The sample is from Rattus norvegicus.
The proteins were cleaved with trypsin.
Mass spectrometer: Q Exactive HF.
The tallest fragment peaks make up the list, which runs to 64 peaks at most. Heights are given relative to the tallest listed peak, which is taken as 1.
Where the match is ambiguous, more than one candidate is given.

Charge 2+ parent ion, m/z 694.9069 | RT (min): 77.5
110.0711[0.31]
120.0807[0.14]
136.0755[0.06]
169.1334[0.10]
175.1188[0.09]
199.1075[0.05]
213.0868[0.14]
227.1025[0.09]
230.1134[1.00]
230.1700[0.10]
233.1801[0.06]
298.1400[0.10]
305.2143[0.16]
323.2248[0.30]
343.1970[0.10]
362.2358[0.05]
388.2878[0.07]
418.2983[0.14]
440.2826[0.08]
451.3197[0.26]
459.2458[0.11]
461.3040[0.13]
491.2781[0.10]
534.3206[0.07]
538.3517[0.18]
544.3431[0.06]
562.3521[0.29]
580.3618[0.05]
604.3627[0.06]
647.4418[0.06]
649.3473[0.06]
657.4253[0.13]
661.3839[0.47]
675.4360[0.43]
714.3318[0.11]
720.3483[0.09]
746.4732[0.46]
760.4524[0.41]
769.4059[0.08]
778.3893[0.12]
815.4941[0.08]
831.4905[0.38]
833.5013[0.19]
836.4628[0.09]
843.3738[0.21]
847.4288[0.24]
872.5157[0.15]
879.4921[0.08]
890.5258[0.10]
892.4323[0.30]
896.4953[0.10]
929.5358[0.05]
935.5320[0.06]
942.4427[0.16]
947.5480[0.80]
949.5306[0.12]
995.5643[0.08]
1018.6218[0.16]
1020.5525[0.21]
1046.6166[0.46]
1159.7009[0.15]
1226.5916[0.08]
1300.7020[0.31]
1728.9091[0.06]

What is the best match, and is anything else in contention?
1. [TMTpro]-GVTIASGGVLPN (near certain)

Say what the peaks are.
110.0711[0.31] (?)
120.0807[0.14] (?)
136.0755[0.06] (?)
169.1334[0.10] (?)
175.1188[0.09] (?)
199.1075[0.05] (?)
213.0868[0.14] (y(2)-NH3)
227.1025[0.09] (?)
230.1134[1.00] (y(2))
230.1700[0.10] (?)
233.1801[0.06] (?)
298.1400[0.10] (?)
305.2143[0.16] (cleaved tag)
323.2248[0.30] (?)
343.1970[0.10] (y(3))
362.2358[0.05] (b(1))
388.2878[0.07] (?)
418.2983[0.14] (?)
440.2826[0.08] (?)
451.3197[0.26] (?)
459.2458[0.11] (?)
461.3040[0.13] (b(2))
491.2781[0.10] (?)
534.3206[0.07] (?)
538.3517[0.18] (?)
544.3431[0.06] (b(3)-H2O)
562.3521[0.29] (b(3))
580.3618[0.05] (?)
604.3627[0.06] (?)
647.4418[0.06] (a(4))
649.3473[0.06] (?)
657.4253[0.13] (b(4)-H2O)
661.3839[0.47] (?)
675.4360[0.43] (b(4))
714.3318[0.11] (?)
720.3483[0.09] (?)
746.4732[0.46] (b(5))
760.4524[0.41] (?)
769.4059[0.08] (?)
778.3893[0.12] (?)
815.4941[0.08] (b(6)-H2O)
831.4905[0.38] (?)
833.5013[0.19] (b(6))
836.4628[0.09] (?)
843.3738[0.21] (?)
847.4288[0.24] (?)
872.5157[0.15] (b(7)-H2O)
879.4921[0.08] (?)
890.5258[0.10] (b(7))
892.4323[0.30] (?)
896.4953[0.10] (?)
929.5358[0.05] (b(8)-H2O)
935.5320[0.06] (?)
942.4427[0.16] (?)
947.5480[0.80] (b(8))
949.5306[0.12] (?)
995.5643[0.08] (?)
1018.6218[0.16] (a(9))
1020.5525[0.21] (?)
1046.6166[0.46] (b(9))
1159.7009[0.15] (b(10))
1226.5916[0.08] (?)
1300.7020[0.31] (?)
1728.9091[0.06] (?)

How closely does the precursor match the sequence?
Calculation gives m/z 694.9071, hence an error of -0.2 ppm.